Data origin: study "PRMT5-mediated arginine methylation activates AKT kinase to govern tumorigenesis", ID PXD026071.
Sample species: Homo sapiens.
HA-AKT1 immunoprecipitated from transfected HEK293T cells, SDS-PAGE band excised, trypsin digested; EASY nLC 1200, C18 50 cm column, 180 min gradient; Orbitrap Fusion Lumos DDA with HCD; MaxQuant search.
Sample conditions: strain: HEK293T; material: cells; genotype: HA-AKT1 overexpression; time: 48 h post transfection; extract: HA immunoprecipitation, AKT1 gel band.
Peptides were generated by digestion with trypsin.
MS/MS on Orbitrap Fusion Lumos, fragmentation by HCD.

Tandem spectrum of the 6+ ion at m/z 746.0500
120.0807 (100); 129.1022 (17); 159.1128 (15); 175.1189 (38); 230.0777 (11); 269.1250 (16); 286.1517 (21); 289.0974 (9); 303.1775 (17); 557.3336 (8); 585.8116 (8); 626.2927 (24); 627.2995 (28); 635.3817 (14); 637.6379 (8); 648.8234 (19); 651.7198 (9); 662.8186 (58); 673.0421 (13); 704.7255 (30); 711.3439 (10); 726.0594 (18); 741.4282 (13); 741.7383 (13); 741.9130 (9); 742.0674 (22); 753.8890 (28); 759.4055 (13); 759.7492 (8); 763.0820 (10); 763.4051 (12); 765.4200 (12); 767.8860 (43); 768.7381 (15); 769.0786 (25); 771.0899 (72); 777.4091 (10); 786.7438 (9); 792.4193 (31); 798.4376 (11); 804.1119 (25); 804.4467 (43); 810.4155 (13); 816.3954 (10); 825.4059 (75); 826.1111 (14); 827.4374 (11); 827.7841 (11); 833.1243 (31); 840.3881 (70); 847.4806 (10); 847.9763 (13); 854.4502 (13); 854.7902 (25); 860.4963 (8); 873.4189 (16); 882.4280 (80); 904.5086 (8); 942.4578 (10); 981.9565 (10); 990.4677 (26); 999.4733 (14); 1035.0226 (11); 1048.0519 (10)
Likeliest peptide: ERPQDVDQREAPLN(deam)NFSVAQC(cam)QLM(ox)KTERPRPNTFIIR
Confidence in the match: weak, 60%
Other contenders: ERPQDVDQREAPLNN(deam)FSVAQC(cam)QLM(ox)KTERPRPNTFIIR (very weak, 35%)
Same sequence; the site is what is uncertain.
Peak annotations, assuming the first: [(120.08, "immonium F"), (175.12, "y1"), (230.08, "int(N(deam)N)"), (269.13, "b2-NH3"), (286.15, "b2"), (289.10, "int(QC(cam))"), (557.33, "y9^2+"), (626.29, "b5"), (627.30, "b10^2+"), (635.38, "y10^2+"), (637.64, "b16^3+"), (662.82, "b11^2+"), (711.34, "b12^2+"), (726.06, "y17^3+"), (741.43, "y12-H2O^2+"), (741.91, "y12-NH3^2+"), (767.89, "b13^2+"), (768.74, "y18^3+"), (769.08, "y18^3+ isotope"), (792.42, "y19^3+"), (816.40, "b14-H2O^2+"), (825.41, "b14^2+"), (840.39, "b7"), (854.45, "y21^3+"), (854.79, "y21^3+ isotope"), (860.50, "y7"), (873.42, "b15-H2O^2+"), (882.43, "b15^2+"), (990.47, "b17-H2O^2+"), (999.47, "b17^2+")]